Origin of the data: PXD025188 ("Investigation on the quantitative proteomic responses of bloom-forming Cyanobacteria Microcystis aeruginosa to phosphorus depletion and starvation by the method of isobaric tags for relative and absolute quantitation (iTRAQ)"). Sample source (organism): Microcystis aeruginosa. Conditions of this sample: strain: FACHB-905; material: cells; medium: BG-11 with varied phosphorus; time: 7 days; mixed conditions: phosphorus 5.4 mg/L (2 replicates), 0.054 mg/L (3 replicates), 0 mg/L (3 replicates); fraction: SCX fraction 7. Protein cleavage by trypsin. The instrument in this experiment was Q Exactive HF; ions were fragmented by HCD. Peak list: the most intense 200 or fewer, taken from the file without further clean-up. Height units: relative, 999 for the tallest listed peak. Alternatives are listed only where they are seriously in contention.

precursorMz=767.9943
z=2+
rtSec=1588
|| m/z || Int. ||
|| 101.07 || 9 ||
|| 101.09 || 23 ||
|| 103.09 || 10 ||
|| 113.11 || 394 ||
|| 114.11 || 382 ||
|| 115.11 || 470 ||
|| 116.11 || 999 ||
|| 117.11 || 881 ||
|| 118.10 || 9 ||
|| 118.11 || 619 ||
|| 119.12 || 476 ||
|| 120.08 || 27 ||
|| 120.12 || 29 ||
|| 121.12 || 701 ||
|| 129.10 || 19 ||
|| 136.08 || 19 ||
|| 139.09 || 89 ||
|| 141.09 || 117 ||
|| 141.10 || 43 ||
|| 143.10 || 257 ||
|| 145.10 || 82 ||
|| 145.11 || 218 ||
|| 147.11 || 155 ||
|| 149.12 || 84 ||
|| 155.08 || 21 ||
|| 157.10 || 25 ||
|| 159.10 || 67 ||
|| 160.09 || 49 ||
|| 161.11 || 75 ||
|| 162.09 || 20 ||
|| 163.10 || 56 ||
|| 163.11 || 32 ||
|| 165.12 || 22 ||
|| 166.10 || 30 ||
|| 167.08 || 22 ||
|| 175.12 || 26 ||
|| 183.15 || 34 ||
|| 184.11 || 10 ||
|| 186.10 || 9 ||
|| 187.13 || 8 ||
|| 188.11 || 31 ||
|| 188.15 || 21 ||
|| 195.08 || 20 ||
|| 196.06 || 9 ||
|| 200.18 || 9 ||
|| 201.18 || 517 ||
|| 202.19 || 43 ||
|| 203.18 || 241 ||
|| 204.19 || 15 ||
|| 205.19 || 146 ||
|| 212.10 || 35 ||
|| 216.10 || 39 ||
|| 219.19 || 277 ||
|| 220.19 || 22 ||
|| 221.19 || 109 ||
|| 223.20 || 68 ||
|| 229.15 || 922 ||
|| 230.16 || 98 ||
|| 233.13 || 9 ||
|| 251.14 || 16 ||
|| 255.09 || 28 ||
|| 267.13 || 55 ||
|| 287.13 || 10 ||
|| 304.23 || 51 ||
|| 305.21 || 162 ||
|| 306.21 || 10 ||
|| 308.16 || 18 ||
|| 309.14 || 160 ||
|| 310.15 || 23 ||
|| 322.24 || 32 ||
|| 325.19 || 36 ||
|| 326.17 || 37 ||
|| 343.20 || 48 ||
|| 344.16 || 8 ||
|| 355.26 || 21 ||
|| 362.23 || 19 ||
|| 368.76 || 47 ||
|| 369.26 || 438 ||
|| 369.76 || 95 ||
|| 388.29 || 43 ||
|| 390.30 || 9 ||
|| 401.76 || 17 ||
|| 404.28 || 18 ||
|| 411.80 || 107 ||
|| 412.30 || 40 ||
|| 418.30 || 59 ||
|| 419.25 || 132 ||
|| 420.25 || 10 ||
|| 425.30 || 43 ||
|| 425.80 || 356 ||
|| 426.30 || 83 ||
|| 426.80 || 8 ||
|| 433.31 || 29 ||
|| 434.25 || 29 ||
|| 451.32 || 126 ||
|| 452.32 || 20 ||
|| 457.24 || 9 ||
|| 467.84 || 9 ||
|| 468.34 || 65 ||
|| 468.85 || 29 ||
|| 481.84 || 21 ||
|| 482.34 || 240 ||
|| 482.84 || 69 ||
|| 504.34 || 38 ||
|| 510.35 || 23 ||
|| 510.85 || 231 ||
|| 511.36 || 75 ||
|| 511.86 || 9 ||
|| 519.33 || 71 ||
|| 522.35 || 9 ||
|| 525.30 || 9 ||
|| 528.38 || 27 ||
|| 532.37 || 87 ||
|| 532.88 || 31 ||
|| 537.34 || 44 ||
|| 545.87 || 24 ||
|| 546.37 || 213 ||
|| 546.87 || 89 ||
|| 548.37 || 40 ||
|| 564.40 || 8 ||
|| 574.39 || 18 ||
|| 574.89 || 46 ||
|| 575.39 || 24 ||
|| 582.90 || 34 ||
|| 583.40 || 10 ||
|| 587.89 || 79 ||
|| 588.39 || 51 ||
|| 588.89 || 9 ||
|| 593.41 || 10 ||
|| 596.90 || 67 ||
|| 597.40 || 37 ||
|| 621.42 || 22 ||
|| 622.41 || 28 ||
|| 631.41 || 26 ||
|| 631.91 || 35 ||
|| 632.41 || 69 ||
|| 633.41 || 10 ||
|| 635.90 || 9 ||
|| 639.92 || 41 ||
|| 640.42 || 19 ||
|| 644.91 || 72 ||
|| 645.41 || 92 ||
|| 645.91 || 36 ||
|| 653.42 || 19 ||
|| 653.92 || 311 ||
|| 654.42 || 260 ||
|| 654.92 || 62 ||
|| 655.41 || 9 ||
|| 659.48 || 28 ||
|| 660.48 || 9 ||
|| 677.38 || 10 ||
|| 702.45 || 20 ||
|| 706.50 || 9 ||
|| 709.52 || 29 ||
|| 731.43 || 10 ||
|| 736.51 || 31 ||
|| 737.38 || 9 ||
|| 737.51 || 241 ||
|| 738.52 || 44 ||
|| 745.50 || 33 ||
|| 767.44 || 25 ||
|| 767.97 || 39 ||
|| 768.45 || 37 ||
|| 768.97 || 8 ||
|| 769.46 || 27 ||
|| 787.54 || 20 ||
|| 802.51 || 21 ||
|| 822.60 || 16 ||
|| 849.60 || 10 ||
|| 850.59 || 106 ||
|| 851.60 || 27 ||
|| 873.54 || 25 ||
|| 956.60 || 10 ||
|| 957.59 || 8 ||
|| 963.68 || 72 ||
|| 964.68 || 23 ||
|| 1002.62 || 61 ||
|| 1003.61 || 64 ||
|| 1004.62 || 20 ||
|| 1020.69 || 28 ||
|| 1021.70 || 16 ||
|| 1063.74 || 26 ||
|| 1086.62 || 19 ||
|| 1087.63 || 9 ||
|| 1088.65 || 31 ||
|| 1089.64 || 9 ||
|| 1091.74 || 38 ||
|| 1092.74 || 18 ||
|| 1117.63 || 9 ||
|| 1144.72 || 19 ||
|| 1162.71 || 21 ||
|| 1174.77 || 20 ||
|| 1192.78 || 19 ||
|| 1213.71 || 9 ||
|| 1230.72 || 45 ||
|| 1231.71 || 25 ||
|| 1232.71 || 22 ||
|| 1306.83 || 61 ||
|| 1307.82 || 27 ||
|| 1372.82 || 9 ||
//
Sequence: (itraq8)-K(itraq8)IIGATNPL (0.99)
Chemical formula: C56[13C]14H123N17[15N]2O18
Monoisotopic mass: 1533.9704 Da
Share of listed intensity explained: 54%
Cleavages seen: 8 of 8
From protein: Nucleoside diphosphate kinase (ndk, B0JHT4)
Protein's organism: Microcystis aeruginosa
Observed mass: 1533.974 Da
Cleavage: one end was not made by the enzyme
Order not fixed by the main ion series: none
Fragment ions:
reporter ion	113.11
reporter ion	114.11
reporter ion	115.11
reporter ion	116.11
reporter ion	117.11
reporter ion	118.10
reporter ion	118.11
reporter ion	119.12
reporter ion	120.12
reporter ion	121.12
y2	229.15
y2 M+1	230.16
int ATN	287.13
tag ion	305.21
tag ion M+1	306.21
y3-H2O	325.19
y3-NH3	326.17
y3	343.20
int GATN	344.16
b4(2+)	510.85
b4(2+) M+1	511.36
b4(2+) M+2	511.86
b5(2+)	546.37
b5(2+) M+1	546.87
b6-H2O(2+)	587.89
b6-H2O(2+) M+1	588.39
b6-H2O(2+) M+2	588.89
b6(2+)	596.90
b6(2+) M+1	597.40
b7-H2O(2+)	644.91
b7-NH3(2+)	645.41
b7-NH3(2+) M+1	645.91
b7(2+)	653.92
b7(2+) M+1	654.42
b7(2+) M+2	654.92
b7(2+) M+3	655.41
b8(2+)	702.45
a1	709.52
b1	737.51
b1 M+1	738.52
a2	822.60
b2	850.59
b2 M+1	851.60
b3	963.68
b3 M+1	964.68
b4	1020.69
b4 M+1	1021.70
a5	1063.74
b5	1091.74
b5 M+1	1092.74
b6-H2O	1174.77
b6	1192.78
b7	1306.83
b7 M+1	1307.82